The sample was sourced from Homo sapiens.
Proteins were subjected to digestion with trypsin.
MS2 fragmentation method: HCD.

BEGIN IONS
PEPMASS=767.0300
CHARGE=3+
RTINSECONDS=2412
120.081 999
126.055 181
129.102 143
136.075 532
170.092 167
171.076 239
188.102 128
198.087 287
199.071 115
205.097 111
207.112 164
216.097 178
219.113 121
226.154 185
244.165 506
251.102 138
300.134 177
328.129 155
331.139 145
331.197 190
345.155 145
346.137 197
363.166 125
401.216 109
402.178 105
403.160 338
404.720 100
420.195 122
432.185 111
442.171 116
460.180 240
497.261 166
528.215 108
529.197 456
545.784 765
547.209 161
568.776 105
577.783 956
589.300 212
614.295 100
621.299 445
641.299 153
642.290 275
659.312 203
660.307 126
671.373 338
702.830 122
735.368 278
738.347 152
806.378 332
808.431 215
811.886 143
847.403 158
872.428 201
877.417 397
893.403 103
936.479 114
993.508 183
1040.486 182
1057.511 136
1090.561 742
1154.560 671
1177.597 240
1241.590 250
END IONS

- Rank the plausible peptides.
  QSFGGSLFAYSPGGAHGM(ox)LSSPK
How sure: 0.99

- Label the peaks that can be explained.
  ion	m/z
imm. F	120.081
y1-H2O	129.102
imm. Y	136.075
a2	188.102
b2-H2O	198.087
b2-NH3	199.071
FG internal	205.097
b2	216.097
FA internal	219.113
y2-H2O	226.154
y2	244.165
YS internal	251.102
y3	331.197
b3-H2O	345.155
b3-NH3	346.137
b3	363.166
b4-H2O	402.178
b4-NH3	403.160
PGGAH internal	420.195
b5-NH3	460.180
y12-CH4SO^2	545.784
b6-NH3	547.209
y12-H2O^2	568.776
y12^2	577.783
y13-CH4SO^2	589.300
y13^2	621.299
b7-H2O	659.312
y7-CH4SO	671.373
y14^2	702.830
y7	735.368
y15^2	738.347
b8-H2O	806.378
y8-CH4SO	808.431
y16^2	811.886
y8	872.428
b9-H2O	877.417
y11-CH4SO	993.508
b10-H2O	1040.486
y11	1057.511
y12-CH4SO	1090.561
y12	1154.560
y13-CH4SO	1177.597
y13	1241.590

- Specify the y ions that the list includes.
  y2, y3, y7, y8, y11, y12, y13, y14, y15 and y16.

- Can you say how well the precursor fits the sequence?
  The m/z calculates to 767.0319, so the error is -2.5 ppm.

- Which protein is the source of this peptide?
  AT-rich interactive domain-containing protein 3A (ARID3A, Q99856), residues 352 to 374.